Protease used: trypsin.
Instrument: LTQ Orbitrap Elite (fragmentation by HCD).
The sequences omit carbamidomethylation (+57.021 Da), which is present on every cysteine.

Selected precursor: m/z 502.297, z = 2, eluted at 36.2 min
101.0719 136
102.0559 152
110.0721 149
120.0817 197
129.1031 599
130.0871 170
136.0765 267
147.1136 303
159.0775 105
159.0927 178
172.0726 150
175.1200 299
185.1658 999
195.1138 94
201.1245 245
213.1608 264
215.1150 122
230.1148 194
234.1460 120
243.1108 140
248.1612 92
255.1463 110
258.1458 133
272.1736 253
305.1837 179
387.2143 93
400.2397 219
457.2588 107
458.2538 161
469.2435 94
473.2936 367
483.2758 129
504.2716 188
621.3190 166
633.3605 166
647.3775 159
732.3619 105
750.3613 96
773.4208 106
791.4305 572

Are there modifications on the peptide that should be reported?
No reportable modification.

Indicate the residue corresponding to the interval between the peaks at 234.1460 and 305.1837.
That is a gap of 71.0377, so it matches alanine (A) (residue mass 71.0371).

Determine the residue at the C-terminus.
Lysine (K)

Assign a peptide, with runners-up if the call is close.
VLGTGGTIASK
Chance of being right: 99%

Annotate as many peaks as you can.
{"a2": 185.1658, "y1-H2O": 129.1031, "y9": 791.4305, "y1": 147.1136, "b2": 213.1608, "y3": 305.1837, "y1-NH3": 130.0871, "y7": 633.3605, "y2": 234.1460, "y9-H2O": 773.4208, "y9-H2O^2+": 387.2143}

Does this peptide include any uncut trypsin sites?
It has none.

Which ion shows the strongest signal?
The peak at m/z 185.1658 is a2: the first 2 residues (VL), charge 1+, minus CO.

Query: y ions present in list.
y1, y2, y3, y7 and y9.

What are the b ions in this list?
b2.